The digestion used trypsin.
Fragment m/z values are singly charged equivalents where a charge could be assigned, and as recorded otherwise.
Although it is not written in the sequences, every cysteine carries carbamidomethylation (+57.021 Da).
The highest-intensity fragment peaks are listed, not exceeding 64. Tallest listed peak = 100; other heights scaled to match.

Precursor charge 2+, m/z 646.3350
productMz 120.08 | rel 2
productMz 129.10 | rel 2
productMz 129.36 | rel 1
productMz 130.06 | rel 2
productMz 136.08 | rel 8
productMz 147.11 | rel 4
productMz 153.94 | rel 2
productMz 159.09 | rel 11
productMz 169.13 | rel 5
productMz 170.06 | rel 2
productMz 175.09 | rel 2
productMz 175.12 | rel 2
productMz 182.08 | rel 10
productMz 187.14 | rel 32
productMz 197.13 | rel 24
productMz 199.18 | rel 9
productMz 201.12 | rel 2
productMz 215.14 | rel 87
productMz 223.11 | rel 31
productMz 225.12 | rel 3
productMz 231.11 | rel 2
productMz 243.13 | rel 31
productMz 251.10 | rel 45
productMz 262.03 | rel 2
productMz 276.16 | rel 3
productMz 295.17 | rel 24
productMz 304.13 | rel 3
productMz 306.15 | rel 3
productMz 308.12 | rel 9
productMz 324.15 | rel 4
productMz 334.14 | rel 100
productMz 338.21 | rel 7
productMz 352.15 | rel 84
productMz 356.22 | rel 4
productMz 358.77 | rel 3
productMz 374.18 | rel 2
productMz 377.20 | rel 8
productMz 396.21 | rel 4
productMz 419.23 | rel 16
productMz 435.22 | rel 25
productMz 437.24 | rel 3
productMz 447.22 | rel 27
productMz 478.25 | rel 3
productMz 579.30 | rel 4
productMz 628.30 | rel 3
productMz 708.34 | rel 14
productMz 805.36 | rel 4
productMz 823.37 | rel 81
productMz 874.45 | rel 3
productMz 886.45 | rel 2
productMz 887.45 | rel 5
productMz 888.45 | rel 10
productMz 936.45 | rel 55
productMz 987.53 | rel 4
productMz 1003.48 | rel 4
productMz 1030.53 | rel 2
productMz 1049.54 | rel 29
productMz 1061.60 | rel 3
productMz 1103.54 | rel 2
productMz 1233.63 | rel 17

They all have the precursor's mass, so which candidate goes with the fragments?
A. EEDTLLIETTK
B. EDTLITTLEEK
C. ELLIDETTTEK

Option C.

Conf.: high, 99%
Fragment assignments: 215.14 a2, 823.37 y7, 936.45 y8, 243.13 b2, 1049.54 y9, 708.34 y6, 377.20 y3, 338.21 b3-H2O, 147.11 y1, 356.22 b3, 579.30 y5, 805.36 y7-H2O, 225.12 b2-H2O, 478.25 y4, 276.16 y2, 129.10 y1-H2O